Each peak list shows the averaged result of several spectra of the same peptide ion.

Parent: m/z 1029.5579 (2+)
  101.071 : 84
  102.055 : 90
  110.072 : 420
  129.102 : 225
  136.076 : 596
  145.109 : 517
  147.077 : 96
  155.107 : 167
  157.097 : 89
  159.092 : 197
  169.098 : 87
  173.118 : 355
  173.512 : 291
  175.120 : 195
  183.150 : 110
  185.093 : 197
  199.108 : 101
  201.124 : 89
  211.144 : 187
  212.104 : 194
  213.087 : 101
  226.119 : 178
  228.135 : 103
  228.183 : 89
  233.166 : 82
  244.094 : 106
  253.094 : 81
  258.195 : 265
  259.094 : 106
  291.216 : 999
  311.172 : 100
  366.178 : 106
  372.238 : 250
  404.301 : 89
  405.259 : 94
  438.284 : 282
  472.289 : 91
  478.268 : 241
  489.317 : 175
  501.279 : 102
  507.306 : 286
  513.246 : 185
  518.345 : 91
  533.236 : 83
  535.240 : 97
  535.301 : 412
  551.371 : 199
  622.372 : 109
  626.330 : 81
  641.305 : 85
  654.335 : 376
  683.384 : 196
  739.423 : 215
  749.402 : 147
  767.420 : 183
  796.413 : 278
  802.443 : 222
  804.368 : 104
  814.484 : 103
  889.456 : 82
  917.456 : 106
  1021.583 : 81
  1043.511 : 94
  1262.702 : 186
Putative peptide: (+144.10)-INYFNPLNNC(+57.02)ILFK(+144.10) - confident
Elemental formula: C91[13C]6H148N22[15N]2O23S | Calculated mass: 2057.1012 Da | Bond coverage: 7 of 13 | Residues the ladder does not order: F4-N5, P6-I11
Peak identities: 291.216 = y1; 438.284 = y2; 551.371 = y3; 1262.702 = y9; 258.195 = b1; 372.238 = b2; 535.301 = b3; 796.413 = b5; 507.306 = a3; 136.076 = imm. Y; 145.109 = whole tag

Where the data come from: Biological source: Plasmodium falciparum. Fragmentation = HCD.